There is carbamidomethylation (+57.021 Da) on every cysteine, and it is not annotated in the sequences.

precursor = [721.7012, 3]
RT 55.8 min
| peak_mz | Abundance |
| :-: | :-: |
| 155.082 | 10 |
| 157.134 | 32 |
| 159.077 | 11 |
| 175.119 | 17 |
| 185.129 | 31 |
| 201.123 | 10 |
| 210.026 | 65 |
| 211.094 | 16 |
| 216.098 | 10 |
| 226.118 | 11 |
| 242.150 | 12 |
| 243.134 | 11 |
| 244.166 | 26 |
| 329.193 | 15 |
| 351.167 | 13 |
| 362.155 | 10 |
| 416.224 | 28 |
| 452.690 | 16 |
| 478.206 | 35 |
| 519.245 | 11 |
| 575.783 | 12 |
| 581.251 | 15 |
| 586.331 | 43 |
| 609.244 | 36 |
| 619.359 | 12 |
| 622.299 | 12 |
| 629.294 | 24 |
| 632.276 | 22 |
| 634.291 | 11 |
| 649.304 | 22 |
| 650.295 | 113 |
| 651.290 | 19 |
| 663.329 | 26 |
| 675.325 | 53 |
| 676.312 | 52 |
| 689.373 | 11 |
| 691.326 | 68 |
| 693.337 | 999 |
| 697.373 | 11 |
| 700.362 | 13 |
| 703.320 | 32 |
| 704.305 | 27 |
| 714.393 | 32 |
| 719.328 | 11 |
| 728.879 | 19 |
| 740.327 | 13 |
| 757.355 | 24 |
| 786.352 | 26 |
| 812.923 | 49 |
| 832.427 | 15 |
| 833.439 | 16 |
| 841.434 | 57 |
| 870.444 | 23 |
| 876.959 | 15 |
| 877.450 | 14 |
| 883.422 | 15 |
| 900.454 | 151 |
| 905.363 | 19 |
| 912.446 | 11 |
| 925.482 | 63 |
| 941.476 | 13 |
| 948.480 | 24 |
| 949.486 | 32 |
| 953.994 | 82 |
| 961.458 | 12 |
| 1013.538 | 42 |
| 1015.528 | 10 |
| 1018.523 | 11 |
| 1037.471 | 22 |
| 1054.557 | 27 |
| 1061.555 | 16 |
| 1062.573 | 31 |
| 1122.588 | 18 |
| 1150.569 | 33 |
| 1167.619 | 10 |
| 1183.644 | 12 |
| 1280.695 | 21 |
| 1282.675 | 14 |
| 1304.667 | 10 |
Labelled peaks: no ion series assigned
Ranking: no confident match
Measured neutral mass: 2162.082 Da

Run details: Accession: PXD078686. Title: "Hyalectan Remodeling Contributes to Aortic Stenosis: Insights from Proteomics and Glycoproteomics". The sample was sourced from Homo sapiens. Conditions of this sample: material: aortic valve leaflet; extract: 4 M guanidine hydrochloride extract (core matrisome), deglycosylated. The protease here was trypsin. Mass spectrometer Q Exactive HF, fragmentation HCD.